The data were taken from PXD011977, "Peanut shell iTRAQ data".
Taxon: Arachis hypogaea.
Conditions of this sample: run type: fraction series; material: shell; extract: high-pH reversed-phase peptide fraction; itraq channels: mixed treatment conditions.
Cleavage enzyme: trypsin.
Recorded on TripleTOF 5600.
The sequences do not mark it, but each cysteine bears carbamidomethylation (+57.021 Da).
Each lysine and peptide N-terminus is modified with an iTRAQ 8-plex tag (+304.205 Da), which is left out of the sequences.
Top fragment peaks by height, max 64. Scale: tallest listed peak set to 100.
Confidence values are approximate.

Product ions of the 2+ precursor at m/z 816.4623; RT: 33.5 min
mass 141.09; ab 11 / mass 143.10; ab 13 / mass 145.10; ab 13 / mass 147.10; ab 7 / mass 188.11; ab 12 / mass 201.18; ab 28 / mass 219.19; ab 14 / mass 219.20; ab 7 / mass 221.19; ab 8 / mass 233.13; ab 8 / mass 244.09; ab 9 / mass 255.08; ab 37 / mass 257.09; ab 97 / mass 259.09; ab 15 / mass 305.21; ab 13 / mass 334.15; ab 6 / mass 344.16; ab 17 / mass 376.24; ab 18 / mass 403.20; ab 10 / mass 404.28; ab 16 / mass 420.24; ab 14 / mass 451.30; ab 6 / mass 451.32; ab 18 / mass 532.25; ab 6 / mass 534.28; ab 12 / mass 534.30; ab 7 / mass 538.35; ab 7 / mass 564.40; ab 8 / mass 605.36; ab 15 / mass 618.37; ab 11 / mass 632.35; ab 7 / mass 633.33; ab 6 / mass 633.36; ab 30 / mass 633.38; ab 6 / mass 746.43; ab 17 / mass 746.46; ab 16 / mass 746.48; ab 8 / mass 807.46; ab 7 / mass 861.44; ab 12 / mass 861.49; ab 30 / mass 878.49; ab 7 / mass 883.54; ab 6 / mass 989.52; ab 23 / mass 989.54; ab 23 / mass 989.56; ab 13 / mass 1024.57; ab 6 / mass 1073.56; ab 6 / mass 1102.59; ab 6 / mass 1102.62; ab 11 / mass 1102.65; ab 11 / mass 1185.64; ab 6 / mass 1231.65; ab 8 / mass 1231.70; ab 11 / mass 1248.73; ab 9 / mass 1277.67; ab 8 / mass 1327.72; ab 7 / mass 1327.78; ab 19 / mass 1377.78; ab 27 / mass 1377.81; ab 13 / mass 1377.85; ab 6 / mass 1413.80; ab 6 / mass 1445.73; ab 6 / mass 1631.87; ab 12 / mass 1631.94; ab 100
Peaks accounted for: y1 (451.32) | y2 (538.35) | b1 (376.24) | b3 (618.37) | precursor-H2O^2 (807.46) | precursor (1631.94)
Interpretation: ALEMMLTSK
Confidence in the match: 60%
Runners-up: VNDLM[Oxidation]EASK isolated at M+1 (prob. 10%)
Precursor neutral mass: 1630.910 Da